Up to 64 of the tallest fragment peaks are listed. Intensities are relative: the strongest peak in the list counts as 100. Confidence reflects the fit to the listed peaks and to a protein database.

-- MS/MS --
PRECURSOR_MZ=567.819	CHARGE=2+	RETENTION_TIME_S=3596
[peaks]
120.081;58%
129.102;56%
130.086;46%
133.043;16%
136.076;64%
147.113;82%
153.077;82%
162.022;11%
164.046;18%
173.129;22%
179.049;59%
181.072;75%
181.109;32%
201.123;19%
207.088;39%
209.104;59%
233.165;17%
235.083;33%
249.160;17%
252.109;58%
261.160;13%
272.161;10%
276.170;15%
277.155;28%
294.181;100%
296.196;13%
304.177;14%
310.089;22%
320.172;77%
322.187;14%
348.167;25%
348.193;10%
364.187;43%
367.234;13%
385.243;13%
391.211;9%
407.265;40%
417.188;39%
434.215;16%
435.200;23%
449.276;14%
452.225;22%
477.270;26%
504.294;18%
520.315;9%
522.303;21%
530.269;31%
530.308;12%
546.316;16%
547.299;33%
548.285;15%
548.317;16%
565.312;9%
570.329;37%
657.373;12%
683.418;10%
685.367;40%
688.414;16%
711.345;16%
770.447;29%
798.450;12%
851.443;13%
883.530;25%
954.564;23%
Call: [Carbamyl]-HALSLYLFK, secure, 99%
Precursor neutral mass: 1133.623 Da
Stretches of unproven order: none
Peak identities:
immonium F: 120.081
y1-H2O: 129.102
y1-NH3: 130.086
immonium Y: 136.076
y1: 147.113
a1: 153.077
int(LS-CO): 173.129
b1: 181.072
int(LS): 201.123
int(LF-CO): 233.165
b2: 252.109
int(LF): 261.160
int(ALS): 272.161
y2-H2O: 276.170
y2-NH3: 277.155
y2: 294.181
int(SLY): 364.187
int(ALSL): 385.243
y3: 407.265
b4-H2O: 434.215
b4: 452.225
int(LSLY): 477.270
b5-H2O: 547.299
b5: 565.312
y4: 570.329
y5: 683.418
y6: 770.447
y7: 883.530
y8: 954.564

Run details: Species sampled: Homo sapiens. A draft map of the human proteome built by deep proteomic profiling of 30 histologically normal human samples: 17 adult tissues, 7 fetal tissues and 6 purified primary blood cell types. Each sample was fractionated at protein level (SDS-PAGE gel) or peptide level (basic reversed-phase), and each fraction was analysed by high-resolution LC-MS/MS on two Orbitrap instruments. The sample: clinical group: histologically normal; time: adult; material: monocytes; extract: basic reversed-phase peptide fractionation; method: basic reversed-phase fractionation, LTQ Orbitrap Elite; fraction: 06. MS/MS fragmentation: HCD.